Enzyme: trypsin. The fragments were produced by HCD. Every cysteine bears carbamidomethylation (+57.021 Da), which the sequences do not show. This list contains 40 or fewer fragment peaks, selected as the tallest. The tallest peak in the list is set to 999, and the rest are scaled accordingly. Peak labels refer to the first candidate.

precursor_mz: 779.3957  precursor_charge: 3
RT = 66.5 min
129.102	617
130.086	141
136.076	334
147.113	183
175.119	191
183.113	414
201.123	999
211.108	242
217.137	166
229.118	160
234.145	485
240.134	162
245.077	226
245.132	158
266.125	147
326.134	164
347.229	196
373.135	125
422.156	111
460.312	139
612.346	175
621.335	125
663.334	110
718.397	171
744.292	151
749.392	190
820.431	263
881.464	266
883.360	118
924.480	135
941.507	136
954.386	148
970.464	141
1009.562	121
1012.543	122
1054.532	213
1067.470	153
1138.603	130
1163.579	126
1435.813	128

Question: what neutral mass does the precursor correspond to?
The expression (m/z − 1.00728) × 3 evaluates to 2335.165 Da.

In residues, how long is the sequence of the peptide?
Length: 19 residues.

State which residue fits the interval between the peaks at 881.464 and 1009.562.
Difference 128.098, in line with lysine (K) (residue mass 128.095).

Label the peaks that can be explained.
147.113 is y1 +K | 234.145 is y2 +S | 347.229 is y3 +L | 460.312 is y4 +L | 718.397 is y6 +EE | 881.464 is y7 +Y | 1009.562 is y8 +K | 1138.603 is y9 +E | 1435.813 is y12 +ALL | 1054.532 is y17^2 | 229.118 is b2 +EV | 129.102 is y1-18 | 130.086 is y1-17 | 211.108 is b2-18 | 326.134 is b3-18 | 883.360 is b7-18 | 954.386 is b8-18 | 1067.470 is b9-18 | 201.123 is a2 | 245.077 is internal-DE | 373.135 is internal-DEQ | 422.156 is internal-YEE | 136.076 is imm(Y)

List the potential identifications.
EVDEQYHALLEKYEELLSK [99%]

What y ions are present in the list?
y1, y2, y3, y4, y6, y7, y8, y9, y12 and y17.

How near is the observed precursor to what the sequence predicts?
The computed m/z is 779.3934; the error is therefore +3.0 ppm.